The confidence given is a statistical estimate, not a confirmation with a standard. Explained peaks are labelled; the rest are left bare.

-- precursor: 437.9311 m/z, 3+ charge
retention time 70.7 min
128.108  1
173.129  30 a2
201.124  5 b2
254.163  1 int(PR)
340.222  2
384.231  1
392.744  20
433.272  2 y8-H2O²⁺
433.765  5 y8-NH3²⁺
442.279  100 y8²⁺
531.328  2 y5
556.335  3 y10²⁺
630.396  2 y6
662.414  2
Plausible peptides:
1) SLLDPRVGIRSV (90%)
Mods: none
Chemical formula: C57H102N18O17
Theoretical neutral mass: 1310.7670 Da
Error: +3.4 ppm
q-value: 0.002
Taxon: Homo sapiens
Order not fixed by the main ion series: S1-L2, L3-D4, P5-R6, G8-V12

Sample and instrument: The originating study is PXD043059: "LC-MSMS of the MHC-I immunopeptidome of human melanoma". Species of origin: Homo sapiens. Sample details: extract: MHC class I immunoprecipitated peptides. The samples were not digested with a protease. MS/MS acquired on orbitrap.